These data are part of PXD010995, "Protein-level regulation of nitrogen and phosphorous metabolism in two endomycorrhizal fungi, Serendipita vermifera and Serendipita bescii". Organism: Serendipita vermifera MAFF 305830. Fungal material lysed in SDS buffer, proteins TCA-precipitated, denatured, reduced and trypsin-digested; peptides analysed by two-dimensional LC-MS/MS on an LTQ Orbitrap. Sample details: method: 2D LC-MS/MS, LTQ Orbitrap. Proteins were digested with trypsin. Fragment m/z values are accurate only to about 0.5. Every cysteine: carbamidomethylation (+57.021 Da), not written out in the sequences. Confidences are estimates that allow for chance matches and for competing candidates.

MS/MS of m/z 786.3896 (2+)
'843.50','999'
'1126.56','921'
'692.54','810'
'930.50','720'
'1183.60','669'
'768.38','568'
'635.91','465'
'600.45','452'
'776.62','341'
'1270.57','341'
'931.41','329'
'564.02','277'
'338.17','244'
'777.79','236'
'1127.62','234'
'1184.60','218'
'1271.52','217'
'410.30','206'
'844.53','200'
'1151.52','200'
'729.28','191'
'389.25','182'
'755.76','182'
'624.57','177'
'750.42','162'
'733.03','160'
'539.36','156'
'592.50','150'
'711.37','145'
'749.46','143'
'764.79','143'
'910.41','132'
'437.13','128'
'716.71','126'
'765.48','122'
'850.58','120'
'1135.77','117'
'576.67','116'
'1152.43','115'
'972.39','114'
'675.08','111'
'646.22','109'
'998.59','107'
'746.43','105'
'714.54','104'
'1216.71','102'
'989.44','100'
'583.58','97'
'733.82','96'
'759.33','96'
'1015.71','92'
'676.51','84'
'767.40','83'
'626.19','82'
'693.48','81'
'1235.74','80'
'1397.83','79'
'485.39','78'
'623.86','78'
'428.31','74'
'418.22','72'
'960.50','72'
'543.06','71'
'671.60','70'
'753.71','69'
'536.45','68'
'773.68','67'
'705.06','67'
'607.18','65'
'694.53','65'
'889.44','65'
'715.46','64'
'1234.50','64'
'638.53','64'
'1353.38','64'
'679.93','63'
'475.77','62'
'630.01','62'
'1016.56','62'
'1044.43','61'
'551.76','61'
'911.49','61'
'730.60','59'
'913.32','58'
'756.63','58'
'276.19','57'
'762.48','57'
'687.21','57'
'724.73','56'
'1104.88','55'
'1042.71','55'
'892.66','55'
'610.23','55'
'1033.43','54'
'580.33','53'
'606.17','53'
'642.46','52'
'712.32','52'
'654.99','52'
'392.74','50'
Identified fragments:
m/z 843.50: y7
m/z 1126.56: y10
m/z 692.54: y13++
m/z 930.50: y8
m/z 1183.60: y11
m/z 768.38: b9-H2O or y6-H2O
m/z 635.91: y12++
m/z 600.45: y4
m/z 1270.57: y12
m/z 931.41: y8 M+1
m/z 564.02: y10++
m/z 338.17: y2
m/z 1127.62: y10 M+1
m/z 1184.60: y11 M+1
m/z 1271.52: y12 M+1
m/z 844.53: y7 M+1
m/z 729.28: b8
m/z 389.25: b4
m/z 592.50: y11++
m/z 711.37: b8-H2O
m/z 437.13: y3
m/z 972.39: b11
m/z 428.31: b5-H2O
m/z 418.22: a5
m/z 1234.50: b13
m/z 642.46: b7
m/z 712.32: b8-H2O M+1
Leading candidate: STLSGPVSGADYVYR (99%)
PTMs: none; Elemental formula: C69H106N18O24; Error: +1.2 ppm; Share of listed intensity explained: 56%; Bond coverage: 9 of 14; From protein: DUF4360 domain-containing protein (M408DRAFT_200090, A0A0C2XA84); Location: 139-153; Measured neutral mass: 1570.765 Da